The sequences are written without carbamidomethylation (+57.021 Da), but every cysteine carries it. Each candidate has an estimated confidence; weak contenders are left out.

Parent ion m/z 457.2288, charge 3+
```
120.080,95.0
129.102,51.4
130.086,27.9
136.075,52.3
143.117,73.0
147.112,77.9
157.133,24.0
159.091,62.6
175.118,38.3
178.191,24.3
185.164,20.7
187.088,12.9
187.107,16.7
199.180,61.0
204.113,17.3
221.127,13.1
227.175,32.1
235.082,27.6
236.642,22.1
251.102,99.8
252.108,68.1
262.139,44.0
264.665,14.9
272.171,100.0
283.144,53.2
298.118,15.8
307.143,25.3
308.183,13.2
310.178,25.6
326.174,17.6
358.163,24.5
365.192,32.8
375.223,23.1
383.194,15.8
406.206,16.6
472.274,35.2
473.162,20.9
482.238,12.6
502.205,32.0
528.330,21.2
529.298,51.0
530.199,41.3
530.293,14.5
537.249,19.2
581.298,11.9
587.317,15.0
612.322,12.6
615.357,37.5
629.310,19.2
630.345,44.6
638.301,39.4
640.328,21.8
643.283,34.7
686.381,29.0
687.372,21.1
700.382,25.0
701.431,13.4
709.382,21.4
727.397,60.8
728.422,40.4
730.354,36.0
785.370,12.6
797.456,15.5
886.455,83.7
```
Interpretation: DYNHLPTGPLDK [very strong]
Mods: none
Molecular formula: C61H92N16O20
Share of listed intensity explained: 35%
Bond coverage: 8 of 11
Protein: ATP synthase subunit s, mitochondrial (DMAC2L, Q99766)
Neutral mass: 1368.665 Da
Peaks accounted for: 251.102 is a2 | 147.112 is y1 | 727.397 is y7 | 136.075 is immonium Y | 129.102 is y1-H2O | 529.298 is y5 | 630.345 is y6 | 262.139 is y2 | 530.199 is b4 | 472.274 is y4 | 643.283 is b5 | 365.192 is int(NHL) | 502.205 is a4 | 130.086 is y1-NH3 | 375.223 is y3 | 236.642 is y4²⁺ | 709.382 is y7-H2O | 383.194 is int(GPLD)

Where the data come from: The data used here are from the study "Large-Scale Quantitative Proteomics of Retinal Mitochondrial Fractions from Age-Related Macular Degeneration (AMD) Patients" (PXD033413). Biological source: Homo sapiens. Experimental condition: material: retinal pigment epithelium, organelle-enriched fraction; clinical group: early AMD (Minnesota Grading System stage 2). Protease for the digest: trypsin. Instrument used: Orbitrap Fusion Lumos.